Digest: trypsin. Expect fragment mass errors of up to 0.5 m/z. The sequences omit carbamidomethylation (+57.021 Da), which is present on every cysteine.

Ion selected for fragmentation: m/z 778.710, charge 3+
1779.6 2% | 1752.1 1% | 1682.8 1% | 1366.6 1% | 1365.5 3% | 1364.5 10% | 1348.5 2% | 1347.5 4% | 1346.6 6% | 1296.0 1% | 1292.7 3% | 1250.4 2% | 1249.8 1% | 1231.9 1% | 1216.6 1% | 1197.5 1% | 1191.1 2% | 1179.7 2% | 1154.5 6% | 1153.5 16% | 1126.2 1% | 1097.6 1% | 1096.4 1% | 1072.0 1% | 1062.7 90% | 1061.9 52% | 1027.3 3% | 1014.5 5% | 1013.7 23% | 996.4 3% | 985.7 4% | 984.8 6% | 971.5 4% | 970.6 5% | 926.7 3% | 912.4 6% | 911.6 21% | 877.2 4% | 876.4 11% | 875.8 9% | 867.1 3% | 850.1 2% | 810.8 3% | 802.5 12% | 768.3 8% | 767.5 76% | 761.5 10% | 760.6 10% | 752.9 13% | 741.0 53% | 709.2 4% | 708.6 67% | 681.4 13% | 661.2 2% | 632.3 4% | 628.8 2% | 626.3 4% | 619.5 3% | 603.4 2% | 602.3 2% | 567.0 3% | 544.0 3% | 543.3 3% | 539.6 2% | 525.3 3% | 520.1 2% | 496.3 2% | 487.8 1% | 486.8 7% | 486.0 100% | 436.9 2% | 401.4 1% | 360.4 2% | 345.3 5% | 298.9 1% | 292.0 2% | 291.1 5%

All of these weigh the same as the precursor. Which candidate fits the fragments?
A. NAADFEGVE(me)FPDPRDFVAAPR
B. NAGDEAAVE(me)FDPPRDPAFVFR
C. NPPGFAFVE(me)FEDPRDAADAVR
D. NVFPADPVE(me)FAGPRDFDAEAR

Answer: C
The b and y ion matches total 3 for A, 2 for B, 17 for C and 4 for D.

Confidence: 90%
Annotated peaks: y9 2+ = 486.0 | y19 3+ = 708.6 | y20 3+ = 741.0 | y19 2+ = 1061.9 | y18 2+ = 1013.7 | y16 2+ = 911.6 | y13 2+ = 752.9 | y12 2+ = 681.4 | y14 2+ or a8 = 802.5 | b12 = 1364.5 | y15 2+ = 875.8 | y9 = 970.6 | y3 = 345.3 | b3-H2O = 291.1 | y9 M+1 = 971.5 | y10 2+ = 543.3 | b12 M+1 = 1365.5 | b5-NH3 = 496.3 | y6 = 602.3